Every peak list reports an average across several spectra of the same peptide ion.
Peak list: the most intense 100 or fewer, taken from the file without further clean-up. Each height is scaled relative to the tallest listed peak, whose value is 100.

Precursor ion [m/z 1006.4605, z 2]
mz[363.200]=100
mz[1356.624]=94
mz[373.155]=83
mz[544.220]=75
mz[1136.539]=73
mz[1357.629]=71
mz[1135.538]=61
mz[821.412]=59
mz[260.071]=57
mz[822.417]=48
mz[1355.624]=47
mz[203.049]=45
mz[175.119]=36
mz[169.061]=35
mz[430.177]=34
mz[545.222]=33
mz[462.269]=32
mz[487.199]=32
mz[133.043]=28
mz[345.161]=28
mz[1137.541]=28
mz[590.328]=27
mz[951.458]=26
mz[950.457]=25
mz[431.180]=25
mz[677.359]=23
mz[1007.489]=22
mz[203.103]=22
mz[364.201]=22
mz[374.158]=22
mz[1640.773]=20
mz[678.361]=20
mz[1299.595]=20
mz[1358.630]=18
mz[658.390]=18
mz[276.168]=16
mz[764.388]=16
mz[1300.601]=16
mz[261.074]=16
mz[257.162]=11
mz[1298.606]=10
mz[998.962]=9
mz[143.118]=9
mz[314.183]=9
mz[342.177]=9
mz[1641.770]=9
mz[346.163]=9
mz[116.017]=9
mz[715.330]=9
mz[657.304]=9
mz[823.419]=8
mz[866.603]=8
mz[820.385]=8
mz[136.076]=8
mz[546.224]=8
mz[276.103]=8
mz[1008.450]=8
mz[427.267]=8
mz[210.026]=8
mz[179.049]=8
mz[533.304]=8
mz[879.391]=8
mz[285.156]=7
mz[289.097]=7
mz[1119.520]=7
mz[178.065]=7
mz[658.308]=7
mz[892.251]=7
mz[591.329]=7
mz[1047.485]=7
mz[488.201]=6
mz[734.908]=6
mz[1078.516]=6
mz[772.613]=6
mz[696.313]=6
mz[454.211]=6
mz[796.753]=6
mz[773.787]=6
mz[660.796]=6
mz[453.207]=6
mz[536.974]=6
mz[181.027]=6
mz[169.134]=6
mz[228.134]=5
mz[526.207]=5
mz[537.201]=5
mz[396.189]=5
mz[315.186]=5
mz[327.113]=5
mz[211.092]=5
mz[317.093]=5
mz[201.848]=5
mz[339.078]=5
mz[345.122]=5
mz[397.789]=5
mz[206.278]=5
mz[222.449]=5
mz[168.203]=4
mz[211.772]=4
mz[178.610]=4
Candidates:
1. (ac)-C(cam)GIGGGIGYGQEGSSGAVSTR 0.99
Formula: C81H130N26O32S; Explained intensity: 65%
Ions assigned: 133.043 immonium C(cam), 136.076 immonium Y, 175.119 y1, 203.049 b1, 228.134 internal GIG, 260.071 b2, 261.074 b2 iso1, 276.168 y2, 285.156 internal GIGG, 345.161 a3, 346.163 a3 iso1, 363.200 y3, 364.201 y3 iso1, 373.155 b3, 374.158 b3 iso1, 430.177 b4, 462.269 y4, 487.199 b5, 488.201 b5 iso1, 526.207 b6-H2O, 533.304 y5, 544.220 b6, 545.222 b6 iso1, 546.224 b6 iso2, 590.328 y6, 591.329 y6 iso1, 657.304 b7, 658.308 b7 iso1, 677.359 y7, 678.361 y7 iso1, 696.313 b8-H2O, 764.388 y8, 820.385 y18++, 821.412 y9, 822.417 y9 iso1, 823.419 y9 iso2, 950.457 y10, 951.458 y10 iso1, 1078.516 y11, 1135.538 y12, 1136.539 y12 iso1, 1137.541 y12 iso2, 1298.606 y13, 1355.624 y14

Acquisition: Sample organism: Homo sapiens. Fragmented using HCD.